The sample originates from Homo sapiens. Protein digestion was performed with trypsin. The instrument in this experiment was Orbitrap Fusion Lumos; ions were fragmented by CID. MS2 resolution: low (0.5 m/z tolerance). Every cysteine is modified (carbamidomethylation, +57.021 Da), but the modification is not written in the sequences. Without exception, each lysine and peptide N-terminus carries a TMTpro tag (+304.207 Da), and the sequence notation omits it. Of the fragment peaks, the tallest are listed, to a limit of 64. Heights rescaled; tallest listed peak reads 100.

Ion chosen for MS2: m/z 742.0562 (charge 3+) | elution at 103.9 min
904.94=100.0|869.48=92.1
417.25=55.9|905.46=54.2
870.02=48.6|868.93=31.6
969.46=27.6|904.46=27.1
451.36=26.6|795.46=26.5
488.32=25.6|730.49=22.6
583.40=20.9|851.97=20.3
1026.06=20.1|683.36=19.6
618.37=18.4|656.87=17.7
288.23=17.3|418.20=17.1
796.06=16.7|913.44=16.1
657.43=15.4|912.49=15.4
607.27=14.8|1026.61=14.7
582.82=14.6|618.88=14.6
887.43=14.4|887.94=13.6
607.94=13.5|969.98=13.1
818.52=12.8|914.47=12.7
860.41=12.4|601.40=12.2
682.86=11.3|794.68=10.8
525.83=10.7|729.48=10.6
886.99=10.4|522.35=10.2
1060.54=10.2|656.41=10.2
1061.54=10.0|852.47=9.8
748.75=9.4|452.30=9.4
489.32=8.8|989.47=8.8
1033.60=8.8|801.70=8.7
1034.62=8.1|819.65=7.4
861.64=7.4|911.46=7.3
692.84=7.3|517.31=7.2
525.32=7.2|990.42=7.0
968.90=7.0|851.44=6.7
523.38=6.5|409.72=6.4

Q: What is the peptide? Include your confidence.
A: {"LTDLASQMAEMQLAELR": 0.99}

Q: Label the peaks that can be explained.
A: [(288.23, "y2"), (409.72, "b5(2+)"), (417.25, "y3"), (488.32, "y4"), (489.32, "y4 iso1"), (517.31, "b7(2+)"), (582.82, "b8(2+)"), (601.40, "y5"), (618.37, "b9(2+)"), (683.36, "b10(2+)"), (729.48, "y6"), (796.06, "y14(2+)"), (818.52, "b5"), (819.65, "b5 iso1"), (860.41, "y7"), (868.93, "b13(2+)"), (904.94, "b14(2+)"), (905.46, "b6"), (969.46, "b15(2+)"), (989.47, "y8"), (990.42, "y8 iso1"), (1033.60, "b7"), (1060.54, "y9")]

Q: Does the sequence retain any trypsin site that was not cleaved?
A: No.

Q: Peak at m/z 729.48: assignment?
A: m/z 729.48: y6, the last 6 residues (QLAELR), charge 1+.

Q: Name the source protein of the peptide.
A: SPATS2-like protein (SPATS2L, Q9NUQ6), residues 299 to 315.